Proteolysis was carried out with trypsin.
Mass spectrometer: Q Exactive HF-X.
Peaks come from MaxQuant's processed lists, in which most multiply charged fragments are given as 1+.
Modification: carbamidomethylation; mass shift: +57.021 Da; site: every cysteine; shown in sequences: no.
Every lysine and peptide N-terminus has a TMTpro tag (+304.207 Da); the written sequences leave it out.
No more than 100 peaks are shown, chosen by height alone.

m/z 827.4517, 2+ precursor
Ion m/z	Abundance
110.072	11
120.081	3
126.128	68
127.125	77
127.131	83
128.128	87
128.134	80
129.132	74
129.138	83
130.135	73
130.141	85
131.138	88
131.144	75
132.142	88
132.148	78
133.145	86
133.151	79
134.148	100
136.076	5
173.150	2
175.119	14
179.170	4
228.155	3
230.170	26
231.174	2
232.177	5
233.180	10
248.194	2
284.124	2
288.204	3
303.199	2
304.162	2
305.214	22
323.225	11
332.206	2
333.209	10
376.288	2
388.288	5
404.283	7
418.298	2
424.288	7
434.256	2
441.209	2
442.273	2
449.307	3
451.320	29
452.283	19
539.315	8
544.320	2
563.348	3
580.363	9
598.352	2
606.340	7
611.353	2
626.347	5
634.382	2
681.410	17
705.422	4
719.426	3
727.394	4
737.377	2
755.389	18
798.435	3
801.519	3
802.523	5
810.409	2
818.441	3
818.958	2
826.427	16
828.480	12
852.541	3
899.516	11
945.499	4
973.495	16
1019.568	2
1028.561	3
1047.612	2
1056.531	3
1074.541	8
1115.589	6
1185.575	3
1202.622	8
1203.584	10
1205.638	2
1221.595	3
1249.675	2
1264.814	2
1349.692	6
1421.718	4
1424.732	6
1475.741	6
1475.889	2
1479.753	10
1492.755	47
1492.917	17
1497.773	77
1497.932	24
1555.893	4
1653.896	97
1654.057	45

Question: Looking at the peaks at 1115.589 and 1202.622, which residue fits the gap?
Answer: Difference 87.033, in line with serine (S) (residue mass 87.032).

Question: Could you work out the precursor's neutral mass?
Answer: From (m/z − 1.00728) × 2 we get 1652.889 Da.

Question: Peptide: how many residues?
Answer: Peptide length = 9 residues.

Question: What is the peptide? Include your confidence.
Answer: FSSEAFTEK
Match confidence: 0.99

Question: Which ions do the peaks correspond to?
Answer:
y1	451.32
y2	580.36
y3	681.41
y5	899.52
y6	1028.56
y7	1115.59
y8	1202.62
b1	452.28
b2	539.32
b3	626.35
b4	755.39
b6	973.50
b7	1074.54
b8	1203.58
b4-H2O	737.38
b7-H2O	1056.53
b8-H2O	1185.58
a1	424.29
a3	598.35
a4	727.39
a6	945.50
precursor-H2O^2	818.44
precursor	1653.90
F immonium	120.08
whole tag	305.21
tag reporter	126.13
tag reporter	127.13
tag reporter	127.13
tag reporter	128.13
tag reporter	128.13
tag reporter	129.13
tag reporter	129.14
tag reporter	130.14
tag reporter	130.14
tag reporter	131.14
tag reporter	131.14
tag reporter	132.14
tag reporter	132.15
tag reporter	133.15
tag reporter	133.15
tag reporter	134.15